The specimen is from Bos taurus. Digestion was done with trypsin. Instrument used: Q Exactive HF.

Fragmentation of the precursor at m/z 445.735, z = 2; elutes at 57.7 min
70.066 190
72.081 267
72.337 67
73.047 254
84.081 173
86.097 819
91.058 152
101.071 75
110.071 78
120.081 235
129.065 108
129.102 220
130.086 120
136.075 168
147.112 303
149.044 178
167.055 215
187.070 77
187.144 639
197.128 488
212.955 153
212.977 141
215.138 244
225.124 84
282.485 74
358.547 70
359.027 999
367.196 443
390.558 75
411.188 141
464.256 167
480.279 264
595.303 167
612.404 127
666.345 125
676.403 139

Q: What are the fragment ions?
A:
84.081 → immonium K-NH3
86.097 → immonium L/I
101.071 → immonium Q
129.102 → y1-H2O+
130.086 → y1-NH3+
136.075 → immonium Y
147.112 → y1+
197.128 → a2+
225.124 → b2+
367.196 → y3+
411.188 → b4+
480.279 → y4+
595.303 → y5+
666.345 → y6+

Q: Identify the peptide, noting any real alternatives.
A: [-17.0265]-QLADIGYK
P(correct): 99%
Competing matches: none

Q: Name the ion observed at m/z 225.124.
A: At m/z 225.124 the ion is b2+, which denotes the first 2 residues (QL), charge 1+.